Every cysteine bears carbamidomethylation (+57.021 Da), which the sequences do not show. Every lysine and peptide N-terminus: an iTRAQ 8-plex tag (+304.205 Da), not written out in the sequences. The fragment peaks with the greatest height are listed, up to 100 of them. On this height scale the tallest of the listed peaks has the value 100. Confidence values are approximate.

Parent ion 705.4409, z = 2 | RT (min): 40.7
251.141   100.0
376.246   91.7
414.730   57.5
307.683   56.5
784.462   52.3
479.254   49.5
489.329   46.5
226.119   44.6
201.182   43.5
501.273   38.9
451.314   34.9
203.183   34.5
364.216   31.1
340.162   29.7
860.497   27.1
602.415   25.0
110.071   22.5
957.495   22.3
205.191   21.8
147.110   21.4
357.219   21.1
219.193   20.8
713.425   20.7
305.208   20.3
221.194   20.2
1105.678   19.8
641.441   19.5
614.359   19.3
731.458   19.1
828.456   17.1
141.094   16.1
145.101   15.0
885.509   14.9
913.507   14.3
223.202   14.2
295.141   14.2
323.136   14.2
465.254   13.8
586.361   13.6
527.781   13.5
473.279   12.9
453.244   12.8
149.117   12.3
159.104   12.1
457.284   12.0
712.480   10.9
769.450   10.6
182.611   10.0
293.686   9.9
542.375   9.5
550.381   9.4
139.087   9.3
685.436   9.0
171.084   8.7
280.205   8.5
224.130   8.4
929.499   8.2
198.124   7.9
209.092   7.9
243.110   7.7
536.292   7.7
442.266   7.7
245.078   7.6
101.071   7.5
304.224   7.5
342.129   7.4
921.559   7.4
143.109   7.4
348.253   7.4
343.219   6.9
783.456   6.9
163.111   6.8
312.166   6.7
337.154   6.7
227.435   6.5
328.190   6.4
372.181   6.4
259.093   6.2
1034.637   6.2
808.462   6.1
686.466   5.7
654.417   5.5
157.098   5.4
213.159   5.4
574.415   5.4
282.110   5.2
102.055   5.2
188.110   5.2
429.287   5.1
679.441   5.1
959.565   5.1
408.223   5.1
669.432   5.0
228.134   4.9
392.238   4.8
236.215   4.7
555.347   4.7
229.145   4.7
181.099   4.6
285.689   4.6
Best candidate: ALLEEVK, probability 95%
PTMs: only the fixed ones
Calculated monoisotopic mass: 1408.8751 Da
Mass error: -5.6 ppm
Bonds covered: 6 of 6
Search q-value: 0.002
Residues the ladder does not order: none
Matched peaks:
* 451.31 = y1 +K
* 550.38 = y2 +V
* 808.46 = y4 +EE
* 921.56 = y5 +L
* 1034.64 = y6 +L
* 376.25 = b1 +A
* 489.33 = b2 +L
* 602.42 = b3 +L
* 731.46 = b4 +E
* 860.50 = b5 +E
* 959.57 = b6 +V
* 348.25 = a1
* 574.42 = a3
* 102.06 = E immonium

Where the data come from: Sample: Capra hircus. Experimental condition: strain: Anhui white goat; material: ovary; itraq mix: prepubertal and pubertal ovaries. enzyme=trypsin. Note that the instrument was Q Exactive HF.